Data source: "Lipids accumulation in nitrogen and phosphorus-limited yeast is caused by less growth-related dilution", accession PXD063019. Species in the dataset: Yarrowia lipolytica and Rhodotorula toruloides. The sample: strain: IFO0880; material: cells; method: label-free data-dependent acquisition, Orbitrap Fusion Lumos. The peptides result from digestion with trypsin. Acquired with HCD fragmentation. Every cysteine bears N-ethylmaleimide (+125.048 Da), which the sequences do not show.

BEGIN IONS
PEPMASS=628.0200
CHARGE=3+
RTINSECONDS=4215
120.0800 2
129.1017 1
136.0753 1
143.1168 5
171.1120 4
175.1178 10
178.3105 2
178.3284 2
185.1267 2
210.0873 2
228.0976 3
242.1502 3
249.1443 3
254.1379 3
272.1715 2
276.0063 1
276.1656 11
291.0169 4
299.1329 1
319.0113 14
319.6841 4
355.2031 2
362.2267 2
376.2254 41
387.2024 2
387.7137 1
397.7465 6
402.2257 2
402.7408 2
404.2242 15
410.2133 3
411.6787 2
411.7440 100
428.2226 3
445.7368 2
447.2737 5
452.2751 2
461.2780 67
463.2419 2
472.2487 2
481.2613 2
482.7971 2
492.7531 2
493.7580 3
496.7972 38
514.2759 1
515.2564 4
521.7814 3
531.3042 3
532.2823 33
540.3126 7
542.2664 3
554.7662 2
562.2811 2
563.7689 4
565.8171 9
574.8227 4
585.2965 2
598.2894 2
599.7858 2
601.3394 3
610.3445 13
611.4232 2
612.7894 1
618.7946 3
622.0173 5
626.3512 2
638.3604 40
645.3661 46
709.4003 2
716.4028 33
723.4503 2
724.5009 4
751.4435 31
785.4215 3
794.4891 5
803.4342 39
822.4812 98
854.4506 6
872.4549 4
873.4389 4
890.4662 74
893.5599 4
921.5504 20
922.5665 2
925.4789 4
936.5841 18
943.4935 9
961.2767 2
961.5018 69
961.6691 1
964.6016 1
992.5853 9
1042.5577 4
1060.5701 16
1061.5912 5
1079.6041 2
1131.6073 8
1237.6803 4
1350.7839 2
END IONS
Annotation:
  175.12 y1+
  276.17 y2+
  404.22 y3+
  532.28 y4+
  645.37 y5+
  716.40 y6+
  803.43 y7+
  890.47 y8+
  445.74 y8++
  961.50 y9+
  1060.57 y10+
  1131.61 y11+
  428.22 b4+
  638.36 b6+
  319.68 b6++
  751.44 b7+
  376.23 b7++
  822.48 b8+
  411.74 b8++
  921.55 b9+
  461.28 b9++
  992.59 b10+
  496.80 b10++
  540.31 b11++
  1237.68 b13+
  514.28 y4-H2O+
  515.26 y4-NH3+
  785.42 y7-H2O+
  872.45 y8-H2O+
  873.44 y8-NH3+
  943.49 y9-H2O+
  472.25 y9-H2O++
  1042.56 y10-H2O+
  521.78 y10-H2O++
  410.21 b4-H2O+
  254.14 b5-H2O++
  402.74 b8-H2O++
  452.28 b9-H2O++
  531.30 b11-H2O++
  574.82 b12-H2O++
  610.34 b13-H2O++
  723.45 a7+
  794.49 a8+
  893.56 a9+
  622.02 prec-H2O+++
  143.12 internal-AV-CO
  171.11 internal-AV
  185.13 internal-LA
  242.15 internal-LQ
Shortlist: {"RSPSPLLAVASSALQQTR": "almost certain, 99%"}
Formula: C80H140N26O26
Calculated mass: 1881.0432 Da
Error: -2.7 ppm
Intensity explained: 85%
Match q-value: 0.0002
Taxon: Rhodotorula toruloides
Measured neutral mass: 1881.038 Da
Stretches of unproven order: R1-S4, P5-L6